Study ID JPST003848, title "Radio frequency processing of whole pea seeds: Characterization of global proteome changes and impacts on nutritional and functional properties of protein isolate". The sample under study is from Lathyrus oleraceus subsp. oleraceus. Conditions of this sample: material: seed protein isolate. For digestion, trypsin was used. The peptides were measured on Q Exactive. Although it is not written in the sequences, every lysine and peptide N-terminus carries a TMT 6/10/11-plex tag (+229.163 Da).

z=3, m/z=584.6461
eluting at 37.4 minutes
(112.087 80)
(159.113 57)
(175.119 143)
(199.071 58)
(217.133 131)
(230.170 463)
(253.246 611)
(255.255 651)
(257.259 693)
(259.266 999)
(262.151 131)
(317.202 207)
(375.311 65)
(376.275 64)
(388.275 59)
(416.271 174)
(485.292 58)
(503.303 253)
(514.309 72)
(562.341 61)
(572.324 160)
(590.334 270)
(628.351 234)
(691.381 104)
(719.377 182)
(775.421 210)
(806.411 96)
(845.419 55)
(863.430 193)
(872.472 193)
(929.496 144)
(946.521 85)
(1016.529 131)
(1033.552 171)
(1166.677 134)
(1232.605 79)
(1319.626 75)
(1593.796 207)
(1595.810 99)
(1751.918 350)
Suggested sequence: SVSSESGPFNLRSR (99%)
Formula: C71[13C]4H123N22[15N]O25
Calculated monoisotopic mass: 1750.9165 Da
Share of listed intensity explained: 54%
Backbone bonds with an ion: 9 of 13
Residues the ladder does not order: P8-R12
Peak annotations:
cleaved tag: 230.170
prec: 1751.918
b4: 590.334
b3: 503.303
y5-NH3: 628.351
y6-NH3: 775.421
b1: 317.202
b7: 863.430
y7-NH3: 872.472
b5: 719.377
b2: 416.271
y9: 1033.552
b4-H2O: 572.324
y8-NH3: 929.496
y1: 175.119
y9-NH3: 1016.529
y2: 262.151
a5: 691.381
b6: 806.411
y8: 946.521
R-NH3 immonium: 112.087
y11-NH3: 1232.605
y12-NH3: 1319.626
y4-NH3: 514.309
a4: 562.341
a2: 388.275
b3-H2O: 485.292
b7-H2O: 845.419